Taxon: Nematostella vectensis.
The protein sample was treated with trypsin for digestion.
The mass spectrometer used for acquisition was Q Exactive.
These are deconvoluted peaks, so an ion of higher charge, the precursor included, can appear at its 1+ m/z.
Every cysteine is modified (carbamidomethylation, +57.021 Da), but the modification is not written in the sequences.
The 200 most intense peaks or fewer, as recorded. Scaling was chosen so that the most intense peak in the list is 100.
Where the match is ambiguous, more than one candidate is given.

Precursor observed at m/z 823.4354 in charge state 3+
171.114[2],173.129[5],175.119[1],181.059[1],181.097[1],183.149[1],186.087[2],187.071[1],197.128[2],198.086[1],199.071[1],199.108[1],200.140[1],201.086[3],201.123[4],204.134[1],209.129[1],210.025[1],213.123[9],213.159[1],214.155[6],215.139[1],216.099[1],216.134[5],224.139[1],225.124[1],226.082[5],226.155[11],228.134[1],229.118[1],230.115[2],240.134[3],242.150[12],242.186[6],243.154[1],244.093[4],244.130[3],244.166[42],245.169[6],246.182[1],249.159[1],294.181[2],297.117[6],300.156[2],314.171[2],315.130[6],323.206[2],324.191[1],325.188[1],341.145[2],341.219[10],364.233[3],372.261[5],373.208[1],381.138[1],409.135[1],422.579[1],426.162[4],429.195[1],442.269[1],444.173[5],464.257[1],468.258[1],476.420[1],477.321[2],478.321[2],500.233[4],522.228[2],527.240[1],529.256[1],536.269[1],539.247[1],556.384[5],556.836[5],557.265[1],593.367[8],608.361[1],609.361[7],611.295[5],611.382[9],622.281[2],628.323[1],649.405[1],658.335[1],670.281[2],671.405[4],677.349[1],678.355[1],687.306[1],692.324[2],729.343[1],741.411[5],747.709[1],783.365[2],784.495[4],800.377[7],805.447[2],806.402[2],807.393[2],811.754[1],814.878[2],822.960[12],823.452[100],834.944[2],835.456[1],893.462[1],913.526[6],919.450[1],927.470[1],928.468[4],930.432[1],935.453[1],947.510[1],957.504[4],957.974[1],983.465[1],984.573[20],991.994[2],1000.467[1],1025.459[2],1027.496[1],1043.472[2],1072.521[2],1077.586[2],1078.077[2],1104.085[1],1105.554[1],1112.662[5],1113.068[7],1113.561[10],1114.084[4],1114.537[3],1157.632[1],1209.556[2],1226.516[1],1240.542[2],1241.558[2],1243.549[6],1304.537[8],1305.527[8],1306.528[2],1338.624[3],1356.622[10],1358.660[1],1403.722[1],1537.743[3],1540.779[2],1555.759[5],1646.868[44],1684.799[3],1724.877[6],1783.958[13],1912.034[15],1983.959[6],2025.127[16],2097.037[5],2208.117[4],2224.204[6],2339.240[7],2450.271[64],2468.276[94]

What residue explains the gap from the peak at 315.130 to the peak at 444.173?
gap=129.043; residue=glutamate (E); residue mass=129.043

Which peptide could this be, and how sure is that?
ENAELKDENEALKAEIDALKPK, probability 99%

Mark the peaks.
- y2, 244.166
- y3, 372.261
- y5, 556.384
- y6, 671.405
- y7, 784.495
- y8, 913.526
- y9, 984.573
- y10, 1112.662
- y10²⁺, 556.836
- y16, 1783.958
- y17, 1912.034
- y18, 2025.127
- y19²⁺, 1077.586
- y21, 2339.240
- b2, 244.093
- b3, 315.130
- b4, 444.173
- b5, 557.265
- b7, 800.377
- b9, 1043.472
- b9²⁺, 522.228
- b11, 1243.549
- b11²⁺, 622.281
- b12, 1356.622
- b14, 1555.759
- b15, 1684.799
- b18, 1983.959
- b19, 2097.037
- b20²⁺, 1113.068
- y2-H2O, 226.155
- y17-H2O²⁺, 947.510
- y20-H2O²⁺, 1104.085
- b2-H2O, 226.082
- b3-H2O, 297.117
- b4-H2O, 426.162
- b5-H2O, 539.247
- b9-H2O, 1025.459
- b11-NH3, 1226.516
- b12-H2O, 1338.624
- b14-H2O, 1537.743
- b18-H2O²⁺, 983.465
- b20-NH3, 2208.117
- a2, 216.099
- precursor, 2468.276
- IDA internal, 300.156
- AEL internal, 314.171
- AEID internal, 429.195
- AELK internal, 442.269
- y2 M+1, 245.169
- b20²⁺ M+1, 1113.561